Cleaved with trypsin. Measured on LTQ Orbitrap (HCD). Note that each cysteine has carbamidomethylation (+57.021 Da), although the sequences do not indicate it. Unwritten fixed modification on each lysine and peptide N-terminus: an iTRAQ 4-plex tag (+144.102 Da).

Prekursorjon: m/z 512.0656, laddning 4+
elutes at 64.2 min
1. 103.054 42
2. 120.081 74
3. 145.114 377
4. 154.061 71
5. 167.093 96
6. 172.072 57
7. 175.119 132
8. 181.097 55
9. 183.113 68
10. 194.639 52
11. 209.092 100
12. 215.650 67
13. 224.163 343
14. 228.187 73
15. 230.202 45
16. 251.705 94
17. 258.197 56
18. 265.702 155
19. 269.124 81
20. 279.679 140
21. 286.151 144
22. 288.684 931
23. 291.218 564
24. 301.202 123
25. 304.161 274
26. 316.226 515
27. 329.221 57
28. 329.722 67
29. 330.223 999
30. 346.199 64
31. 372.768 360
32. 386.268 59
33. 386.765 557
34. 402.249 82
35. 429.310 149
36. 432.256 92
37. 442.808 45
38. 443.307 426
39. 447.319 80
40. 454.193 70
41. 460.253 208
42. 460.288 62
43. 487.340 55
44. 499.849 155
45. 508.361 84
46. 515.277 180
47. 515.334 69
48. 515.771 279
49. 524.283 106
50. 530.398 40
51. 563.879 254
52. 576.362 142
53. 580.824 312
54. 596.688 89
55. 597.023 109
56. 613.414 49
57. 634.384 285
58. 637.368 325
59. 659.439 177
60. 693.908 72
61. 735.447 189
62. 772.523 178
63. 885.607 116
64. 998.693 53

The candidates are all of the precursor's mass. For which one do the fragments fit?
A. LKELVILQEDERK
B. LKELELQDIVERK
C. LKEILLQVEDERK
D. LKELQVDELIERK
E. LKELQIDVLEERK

Selected: C, LKEILLQVEDERK. Looking at matched b and y ions, we get 18 for A, 16 for B, 26 for C, 16 for D and 16 for E.

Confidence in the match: 99%
Peaks accounted for: 291.218 = y1 +K, 447.319 = y2 +R, 224.163 = y2++, 576.362 = y3 +E, 288.684 = y3++, 346.199 = y4++ +D, 460.253 = y6++ +VE, 524.283 = y7++ +Q, 580.824 = y8++ +L, 637.368 = y9++ +L, 693.908 = y10++ +I, 596.688 = y12+++ +KE, 258.197 = b1 +L, 530.398 = b2 +K, 265.702 = b2++, 659.439 = b3 +E, 330.223 = b3++, 772.523 = b4 +I, 386.765 = b4++, 885.607 = b5 +L, 443.307 = b5++, 998.693 = b6 +L, 499.849 = b6++, 563.879 = b7++ +Q, 613.414 = b8++ +V, 735.447 = b10++ +ED, 429.310 = y2-H2O, 215.650 = y2-NH3++, 279.679 = y3-H2O++, 515.277 = y7-H2O++, 515.771 = y7-NH3++, 230.202 = a1, 286.151 = internal ER, 402.249 = internal KE, 515.334 = internal KEI, 597.023 = y12+++ 13C